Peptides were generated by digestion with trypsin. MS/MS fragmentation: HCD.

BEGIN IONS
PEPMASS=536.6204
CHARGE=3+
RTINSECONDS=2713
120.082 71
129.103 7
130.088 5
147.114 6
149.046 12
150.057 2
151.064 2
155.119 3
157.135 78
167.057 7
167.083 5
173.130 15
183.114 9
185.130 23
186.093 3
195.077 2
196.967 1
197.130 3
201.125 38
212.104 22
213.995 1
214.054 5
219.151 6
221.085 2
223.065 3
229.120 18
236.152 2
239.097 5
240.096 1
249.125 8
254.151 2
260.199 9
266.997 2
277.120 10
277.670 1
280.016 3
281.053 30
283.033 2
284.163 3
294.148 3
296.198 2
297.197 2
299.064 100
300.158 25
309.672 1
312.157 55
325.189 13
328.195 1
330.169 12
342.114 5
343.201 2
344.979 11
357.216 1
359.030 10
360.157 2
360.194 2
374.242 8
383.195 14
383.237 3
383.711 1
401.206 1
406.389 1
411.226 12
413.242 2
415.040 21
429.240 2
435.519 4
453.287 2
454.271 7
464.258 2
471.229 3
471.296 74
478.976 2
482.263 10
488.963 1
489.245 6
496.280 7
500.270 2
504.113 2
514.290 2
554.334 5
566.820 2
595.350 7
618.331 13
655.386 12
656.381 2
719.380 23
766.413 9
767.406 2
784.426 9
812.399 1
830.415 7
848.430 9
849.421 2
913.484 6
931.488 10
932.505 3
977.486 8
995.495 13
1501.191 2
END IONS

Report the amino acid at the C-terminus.
Lysine, K.

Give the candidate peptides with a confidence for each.
AIDLTVFETM(+15.99)PNLK (prob. 99%)

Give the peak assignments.
120.082 imm. F; 129.103 y1-18; 130.088 y1-17; 147.114 y1; 157.135 a2; 173.130 internal TV-28; 183.114 internal TV-18; 185.130 b2; 201.125 internal TV; 212.104 internal PN; 229.120 internal ID; 236.152 y4(2+); 249.125 internal FE-28; 260.199 y2; 277.120 internal FE; 277.670 y5-64(2+); 300.158 b3; 309.672 y5(2+); 312.157 internal DLT-18; 325.189 internal PNL; 328.195 y6-64(2+); 330.169 internal DLT; 357.216 y3-17; 360.194 y6(2+); 374.242 y3; 413.242 b4; 429.240 internal DLTV; 453.287 y4-18; 454.271 y4-17; 471.296 y4; 489.245 y8-18(2+); 496.280 b5-18; 514.290 b5; 554.334 y5-64; 595.350 b6-18; 618.331 y5; 655.386 y6-64; 719.380 y6; 784.426 y7-64; 830.415 y7-18; 848.430 y7; 977.486 y8-18; 995.495 y8

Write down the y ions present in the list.
y1, y2, y3, y4, y5, y6, y7 and y8.

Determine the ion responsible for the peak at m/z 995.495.
At m/z 995.495: y8, corresponding to the last 8 residues (FETMPNLK), charge 1+.

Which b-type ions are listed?
b2, b3, b4 and b5.

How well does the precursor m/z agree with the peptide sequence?
Compared with the calculated m/z (536.6165), the error amounts to +7.3 ppm.